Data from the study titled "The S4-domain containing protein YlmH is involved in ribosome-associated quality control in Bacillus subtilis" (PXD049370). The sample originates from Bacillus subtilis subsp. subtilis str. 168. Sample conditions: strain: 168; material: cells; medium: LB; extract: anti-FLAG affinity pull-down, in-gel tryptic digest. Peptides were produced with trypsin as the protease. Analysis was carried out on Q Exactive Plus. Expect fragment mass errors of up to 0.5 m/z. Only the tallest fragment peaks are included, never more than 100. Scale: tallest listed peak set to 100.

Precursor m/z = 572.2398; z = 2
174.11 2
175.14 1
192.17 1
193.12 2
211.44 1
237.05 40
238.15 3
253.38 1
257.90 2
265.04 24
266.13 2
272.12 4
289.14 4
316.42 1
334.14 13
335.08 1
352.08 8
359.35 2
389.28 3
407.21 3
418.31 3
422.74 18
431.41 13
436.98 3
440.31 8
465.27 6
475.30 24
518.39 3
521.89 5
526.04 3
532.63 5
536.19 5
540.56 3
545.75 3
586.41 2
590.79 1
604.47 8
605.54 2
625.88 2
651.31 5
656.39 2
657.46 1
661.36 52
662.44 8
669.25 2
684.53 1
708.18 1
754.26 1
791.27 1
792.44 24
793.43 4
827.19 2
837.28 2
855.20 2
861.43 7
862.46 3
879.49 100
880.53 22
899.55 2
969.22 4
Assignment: TYSMGEGENR, confident
Calculated mass: 1142.4662 Da | Backbone bonds with an ion: 8 of 9 | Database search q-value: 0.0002 | Protein match: RNA-binding protein KhpB (khpB, Q01620) | Location: 191-200 | Neutral mass: 1142.465 Da
Marked peaks:
237.05 → a2
265.04 → b2
272.12 → y2-17
289.14 → y2
334.14 → b3-18
352.08 → b3
418.31 → y3
431.41 → y8-18^2
440.31 → y8^2
465.27 → b4-18
475.30 → y4
521.89 → y9^2
586.41 → y5-18
604.47 → y5
605.54 → y5 M+1
651.31 → b6-18
661.36 → y6
662.44 → y6 M+1
669.25 → b6
792.44 → y7
793.43 → y7 M+1
837.28 → b8-18
855.20 → b8
861.43 → y8-18
879.49 → y8
880.53 → y8 M+1